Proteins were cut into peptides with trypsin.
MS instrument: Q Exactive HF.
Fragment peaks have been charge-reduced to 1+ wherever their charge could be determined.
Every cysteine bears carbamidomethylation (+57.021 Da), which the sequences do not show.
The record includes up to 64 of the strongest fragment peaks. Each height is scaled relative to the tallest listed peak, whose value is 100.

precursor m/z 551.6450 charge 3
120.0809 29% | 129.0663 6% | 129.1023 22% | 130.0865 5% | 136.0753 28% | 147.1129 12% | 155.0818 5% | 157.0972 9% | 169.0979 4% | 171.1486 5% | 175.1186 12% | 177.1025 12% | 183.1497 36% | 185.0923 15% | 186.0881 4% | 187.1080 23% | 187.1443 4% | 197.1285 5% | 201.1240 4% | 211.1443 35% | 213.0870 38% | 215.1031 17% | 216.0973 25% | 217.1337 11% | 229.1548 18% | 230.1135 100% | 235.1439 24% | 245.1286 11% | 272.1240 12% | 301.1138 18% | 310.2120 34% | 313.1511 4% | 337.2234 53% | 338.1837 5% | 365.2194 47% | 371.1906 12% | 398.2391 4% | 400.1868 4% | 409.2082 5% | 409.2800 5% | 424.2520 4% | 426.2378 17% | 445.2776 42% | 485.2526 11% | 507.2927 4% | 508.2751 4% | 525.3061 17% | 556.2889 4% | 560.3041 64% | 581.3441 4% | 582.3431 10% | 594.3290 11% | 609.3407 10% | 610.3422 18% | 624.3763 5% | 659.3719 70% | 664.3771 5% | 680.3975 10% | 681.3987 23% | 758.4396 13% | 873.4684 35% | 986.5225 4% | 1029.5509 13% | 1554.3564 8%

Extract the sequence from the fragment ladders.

Since the precursor at m/z 551.6450 has charge 3+, its neutral mass is 1651.913 Da.

y ladder from the C-terminus, baseline water + proton = 19.018:
y1 147.1129: +128.0951 = K
y 445.2776: +298.1647 = a gap, left open
y 560.3041: +115.0265 = D
y 659.3719: +99.0678 = V
y 758.4396: +99.0677 = V
y 873.4684: +115.0288 = D
y 1029.5509: +156.0825 = a gap consistent with R, or G + V
MH+ minus the last y ion: 623.37 = a gap, left open

Start at 1.007 (a proton) and follow the b series from the N-terminus:
b2 216.0973: +215.0900 = a gap consistent with N + T, or Q + S
b3 313.1511: +97.0538 = P
b4 426.2378: +113.0867 = L/I
b5 525.3061: +99.0683 = V
b6 624.3763: +99.0702 = V
b7 681.3987: +57.0224 = G

Across the two ladders, b 681.3987 to the complement of y 873.4684: 99.06 = V

These steps get as far as [gap 215.0900]PLVVGVDVVD[gap 298.1647]K, leaving the gaps open. Read L as L or I.

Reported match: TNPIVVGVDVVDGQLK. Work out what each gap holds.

215.0900: TN, 215.091 by calculation
298.1647: GQL, 298.164 by calculation
Peptide mass: 1651.914 Da (calculated).

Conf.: 99%
Fragment assignments: 659.3719 y6, 560.3041 y5, 445.2776 y4, 873.4684 y8, 310.2120 int(PIV), 216.0973 b2, 681.3987 b7, 129.1023 y1-H2O, 301.1138 int(DGQ), 426.2378 b4, 525.3061 b5, 758.4396 y7, 1029.5509 y10, 147.1129 y1, 371.1906 int(VGVD), 272.1240 int(GVD), 664.3771 b7-NH3, 409.2800 int(PIVV), 624.3763 b6, 409.2082 b4-NH3, 130.0865 y1-NH3, 398.2391 a4, 508.2751 b5-NH3, 313.1511 b3, 507.2927 b5-H2O